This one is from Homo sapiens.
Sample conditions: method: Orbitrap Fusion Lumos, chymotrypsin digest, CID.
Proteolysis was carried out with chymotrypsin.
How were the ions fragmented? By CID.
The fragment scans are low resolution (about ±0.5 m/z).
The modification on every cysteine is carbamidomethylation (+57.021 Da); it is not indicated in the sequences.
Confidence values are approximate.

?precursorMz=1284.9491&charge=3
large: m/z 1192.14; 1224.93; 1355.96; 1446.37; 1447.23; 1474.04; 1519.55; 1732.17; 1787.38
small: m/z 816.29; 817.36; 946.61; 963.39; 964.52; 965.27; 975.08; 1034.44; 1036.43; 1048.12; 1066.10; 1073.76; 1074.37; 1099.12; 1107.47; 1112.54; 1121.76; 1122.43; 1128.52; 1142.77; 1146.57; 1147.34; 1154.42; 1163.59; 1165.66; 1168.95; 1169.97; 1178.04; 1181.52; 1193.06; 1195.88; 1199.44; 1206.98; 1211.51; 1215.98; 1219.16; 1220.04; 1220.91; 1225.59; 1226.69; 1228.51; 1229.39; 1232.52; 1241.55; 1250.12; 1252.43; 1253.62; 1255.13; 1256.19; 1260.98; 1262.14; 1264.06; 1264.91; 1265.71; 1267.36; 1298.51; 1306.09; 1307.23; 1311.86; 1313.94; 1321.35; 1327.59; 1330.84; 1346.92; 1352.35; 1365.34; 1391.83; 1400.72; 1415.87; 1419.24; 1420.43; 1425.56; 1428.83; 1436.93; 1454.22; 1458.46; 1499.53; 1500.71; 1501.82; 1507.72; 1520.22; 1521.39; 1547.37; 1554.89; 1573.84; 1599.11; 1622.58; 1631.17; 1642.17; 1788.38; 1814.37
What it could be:
1. TQSVTEVAFPENNKPGEVIAEITASDADSGSNAELVY: low, 60%
Precursor neutral mass: 3851.825 Da
Peak labels: y29^2 at 1519.55, b23^2 at 1228.51, b9 at 963.39, y30^2 at 1554.89, b25^2 at 1307.23, y13 at 1327.59, b8 at 816.29, y11-18 at 1107.47, y15 at 1499.53, y15+i at 1500.71, y10-18 at 1036.43